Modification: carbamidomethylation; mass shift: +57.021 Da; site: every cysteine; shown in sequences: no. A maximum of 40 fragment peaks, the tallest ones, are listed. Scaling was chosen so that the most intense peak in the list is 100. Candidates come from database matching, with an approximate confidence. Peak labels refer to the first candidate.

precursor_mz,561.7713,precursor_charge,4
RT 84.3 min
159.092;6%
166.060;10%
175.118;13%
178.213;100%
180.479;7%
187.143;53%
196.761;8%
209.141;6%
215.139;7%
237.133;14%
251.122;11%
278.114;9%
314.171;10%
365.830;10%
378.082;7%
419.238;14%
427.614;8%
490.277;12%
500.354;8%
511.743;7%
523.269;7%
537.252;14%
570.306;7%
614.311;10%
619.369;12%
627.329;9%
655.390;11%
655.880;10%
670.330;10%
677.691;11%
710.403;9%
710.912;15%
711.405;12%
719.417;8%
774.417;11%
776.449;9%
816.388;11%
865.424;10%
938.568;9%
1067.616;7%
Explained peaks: 159.092 [immonium W], 175.118 [y1+], 209.141 [a2+], 237.133 [b2+], 314.171 [y5++], 419.238 [y3+], 490.277 [y4+], 614.311 [b5+], 627.329 [y5+], 774.417 [y6+], 865.424 [y14++]
Proposed peptides:
#1 VHFMVSLDHSMWFHAPFR	0.90
Mods: none
Intensity explained: 22%
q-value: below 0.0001
Protein: Acyl-coenzyme A thioesterase 8 (ACOT8, O14734)
Residues: 249-266
Order taken from the database: V1-H2, F3-M4, S6-W12, P16-F17

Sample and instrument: Species: Homo sapiens. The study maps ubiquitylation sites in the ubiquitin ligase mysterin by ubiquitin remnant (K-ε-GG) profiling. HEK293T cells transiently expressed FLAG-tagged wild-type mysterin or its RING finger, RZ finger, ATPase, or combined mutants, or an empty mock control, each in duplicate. Conditions of this sample: strain: HEK293T; material: cells; genotype: mysterin RING finger mutant (H4014N) overexpression; extract: K-ε-GG ubiquitin remnant peptide enrichment. Proteolysis: trypsin. Which instrument and fragmentation? Orbitrap Fusion Lumos and HCD.